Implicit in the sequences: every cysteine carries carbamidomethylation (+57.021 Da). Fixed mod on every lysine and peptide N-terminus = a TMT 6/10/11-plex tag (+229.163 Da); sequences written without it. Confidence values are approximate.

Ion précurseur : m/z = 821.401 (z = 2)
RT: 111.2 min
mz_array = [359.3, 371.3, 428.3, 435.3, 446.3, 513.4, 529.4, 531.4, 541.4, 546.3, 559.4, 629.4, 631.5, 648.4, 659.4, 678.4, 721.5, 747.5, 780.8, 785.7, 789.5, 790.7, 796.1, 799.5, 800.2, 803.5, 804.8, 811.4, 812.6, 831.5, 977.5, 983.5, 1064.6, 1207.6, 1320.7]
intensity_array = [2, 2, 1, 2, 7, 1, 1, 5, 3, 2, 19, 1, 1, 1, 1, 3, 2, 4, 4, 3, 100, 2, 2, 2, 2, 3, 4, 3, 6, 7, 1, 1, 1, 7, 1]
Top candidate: AMNLGDFNDIM(+15.99)R
Certainty: good, 90%
Modified residues: oxidation on M11
Chemical formula: C66[13C]4H113N18[15N]O22S2
Monoisotopic mass: 1640.7854 Da
Cleavages seen: 5 of 11
From protein: Trinucleotide repeat-containing gene 6B protein (TNRC6B, Q9UPQ9)
Residues the ladder does not order: A1-N3, G5-D6, F7-D9, M11-R12
Peaks accounted for:
435.3,y(3)
546.3,b(3)
659.4,b(4)
803.5,a(6)
811.4,y(6)
812.6,prec-H2O++
831.5,b(6)
1207.6,b(9)
1320.7,b(10)

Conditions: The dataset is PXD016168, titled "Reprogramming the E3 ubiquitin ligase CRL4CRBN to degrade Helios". Sample: Homo sapiens. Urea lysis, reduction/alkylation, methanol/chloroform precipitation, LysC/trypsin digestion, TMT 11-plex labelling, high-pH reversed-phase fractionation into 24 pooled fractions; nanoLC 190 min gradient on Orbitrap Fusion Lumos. Conditions of this sample: run type: fraction series; strain: Jurkat; material: cells; health: T-cell acute lymphoblastic leukemia cell line; time: 4 hours; tmt channels: vehicle (DMSO) x3, ALV1 1 µM, ALV2 1 µM; fraction: 15. The enzyme used for digestion was trypsin. Peptides were fragmented with CID and the spectra were recorded on Orbitrap Fusion Lumos. Fragment tolerance: 0.5 m/z.